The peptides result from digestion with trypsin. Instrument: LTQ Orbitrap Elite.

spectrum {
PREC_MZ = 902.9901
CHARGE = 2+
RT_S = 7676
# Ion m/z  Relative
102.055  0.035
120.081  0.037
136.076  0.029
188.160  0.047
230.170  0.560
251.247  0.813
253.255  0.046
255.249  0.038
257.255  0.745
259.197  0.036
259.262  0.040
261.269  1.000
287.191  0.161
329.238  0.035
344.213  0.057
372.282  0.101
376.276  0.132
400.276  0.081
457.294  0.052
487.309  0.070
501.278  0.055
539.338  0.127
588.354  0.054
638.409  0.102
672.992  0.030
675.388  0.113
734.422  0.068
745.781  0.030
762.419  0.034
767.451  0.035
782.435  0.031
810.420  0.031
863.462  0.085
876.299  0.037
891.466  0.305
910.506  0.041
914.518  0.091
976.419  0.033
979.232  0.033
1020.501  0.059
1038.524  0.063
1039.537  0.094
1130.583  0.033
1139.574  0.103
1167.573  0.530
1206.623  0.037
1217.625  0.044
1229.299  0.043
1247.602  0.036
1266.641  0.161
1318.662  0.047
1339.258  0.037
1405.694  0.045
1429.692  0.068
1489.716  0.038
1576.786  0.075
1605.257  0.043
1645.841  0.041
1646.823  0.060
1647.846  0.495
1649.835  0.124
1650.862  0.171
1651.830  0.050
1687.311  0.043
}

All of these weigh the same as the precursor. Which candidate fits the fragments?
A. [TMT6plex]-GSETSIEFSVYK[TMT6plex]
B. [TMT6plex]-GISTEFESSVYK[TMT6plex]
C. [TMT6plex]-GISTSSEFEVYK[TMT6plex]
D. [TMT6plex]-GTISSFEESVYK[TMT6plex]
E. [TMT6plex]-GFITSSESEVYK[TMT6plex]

Which one? C, [TMT6plex]-GISTSSEFEVYK[TMT6plex]. Ion matches (b and y): 8 for A, 13 for B, 20 for C, 11 for D and 9 for E.

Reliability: 0.99
Assigned peaks:
E immonium 102.055
F immonium 120.081
Y immonium 136.076
cleaved tag 230.170
a1 259.197
b1 287.191
a2 372.282
y1 376.276
b2 400.276
b3 487.309
y2 539.338
b4 588.354
y3 638.409
b5 675.388
a6 734.422
b6 762.419
y4 767.451
a7 863.462
b7 891.466
y5 914.518
b8 1038.524
y7 1130.583
a9 1139.574
b9 1167.573
y8 1217.625
b10 1266.641
y9 1318.662
y10 1405.694
b11 1429.692